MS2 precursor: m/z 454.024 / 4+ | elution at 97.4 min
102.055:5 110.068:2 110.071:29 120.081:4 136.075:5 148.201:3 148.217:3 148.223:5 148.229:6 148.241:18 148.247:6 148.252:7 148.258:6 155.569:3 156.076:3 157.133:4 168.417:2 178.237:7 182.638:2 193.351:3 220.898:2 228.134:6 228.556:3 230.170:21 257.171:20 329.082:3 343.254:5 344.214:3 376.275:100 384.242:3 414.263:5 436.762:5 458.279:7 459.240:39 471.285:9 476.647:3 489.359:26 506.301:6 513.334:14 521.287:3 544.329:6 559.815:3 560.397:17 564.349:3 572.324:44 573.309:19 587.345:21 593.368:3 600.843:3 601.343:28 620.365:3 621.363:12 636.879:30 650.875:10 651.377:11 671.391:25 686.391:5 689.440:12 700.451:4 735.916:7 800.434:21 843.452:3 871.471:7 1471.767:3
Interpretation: [TMT6plex]-LDDLVRPYVHK[TMT6plex]
P(correct): 99%
PTMs: a TMT 6/10/11-plex tag on the N-terminus and a TMT 6/10/11-plex tag on K11
Formula: C78[13C]8H139N19[15N]2O21
Matched intensity: 44%
From protein: Splicing factor 3b subunit 1 (SF3B1, A0ABI7YAB4)
Location: 577-587
Order taken from the database: V5-R6, P7-Y8
Ions assigned:
* 110.07 = immonium H
* 136.08 = immonium Y
* 230.17 = whole tag
* 257.17 = y2(2+)
* 343.25 = b1
* 376.28 = y1
* 414.26 = y8(3+)
* 436.76 = y5(2+)
* 458.28 = b2
* 471.29 = b6(2+)
* 506.30 = y6-NH3(2+)
* 513.33 = y2
* 564.35 = y7(2+)
* 573.31 = b3
* 601.34 = b8(2+)
* 650.88 = b9(2+)
* 651.38 = b9(2+)+i
* 686.39 = b4
* 735.92 = y10(2+)

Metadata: The sample was taken from Felis catus. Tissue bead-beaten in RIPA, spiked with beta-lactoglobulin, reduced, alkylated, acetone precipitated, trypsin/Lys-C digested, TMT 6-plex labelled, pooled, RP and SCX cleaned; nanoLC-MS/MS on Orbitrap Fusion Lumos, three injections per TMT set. Recorded for this sample: material: kidney medulla. Proteins were subjected to digestion with trypsin. The instrument used was Orbitrap Fusion Lumos.